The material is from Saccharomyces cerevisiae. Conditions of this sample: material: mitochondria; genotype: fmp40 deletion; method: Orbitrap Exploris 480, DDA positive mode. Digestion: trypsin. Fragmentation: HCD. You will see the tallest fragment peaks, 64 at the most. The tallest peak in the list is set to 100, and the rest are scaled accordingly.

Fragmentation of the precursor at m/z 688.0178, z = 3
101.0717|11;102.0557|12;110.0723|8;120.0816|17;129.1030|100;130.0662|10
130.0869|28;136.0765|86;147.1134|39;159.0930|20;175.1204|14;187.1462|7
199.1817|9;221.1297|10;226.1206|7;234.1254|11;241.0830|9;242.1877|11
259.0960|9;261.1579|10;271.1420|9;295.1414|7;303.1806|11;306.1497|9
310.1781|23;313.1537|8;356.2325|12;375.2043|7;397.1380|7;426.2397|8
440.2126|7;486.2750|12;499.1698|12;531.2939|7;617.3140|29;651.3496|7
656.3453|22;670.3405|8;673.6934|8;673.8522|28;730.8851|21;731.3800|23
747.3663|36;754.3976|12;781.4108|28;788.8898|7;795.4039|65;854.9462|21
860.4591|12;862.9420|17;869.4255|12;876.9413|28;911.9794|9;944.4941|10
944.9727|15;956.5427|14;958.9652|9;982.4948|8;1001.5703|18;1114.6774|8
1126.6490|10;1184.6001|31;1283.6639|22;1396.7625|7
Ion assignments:
m/z 102.0557: imm(E)
m/z 129.1030: y1-H2O
m/z 130.0869: y1-NH3
m/z 136.0765: imm(Y)
m/z 147.1134: y1
m/z 187.1462: a2
m/z 310.1781: y2
m/z 486.2750: b4
m/z 617.3140: b10 2+
m/z 673.8522: b11 2+
m/z 730.8851: b12 2+
m/z 731.3800: y11 2+
m/z 788.8898: y12 2+
m/z 795.4039: b13 2+
m/z 876.9413: b14 2+
Likeliest peptide: TLRDDRYEALLNEYYK - secure, 99%
Mass error: +7.2 ppm; Explained intensity: 46%; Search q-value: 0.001; Protein match: Altered inheritance of mitochondria protein 36, mitochondrial (AIM36, Q03798); Protein positions: 157-172; Order taken from the database: T1-D4, R6-L10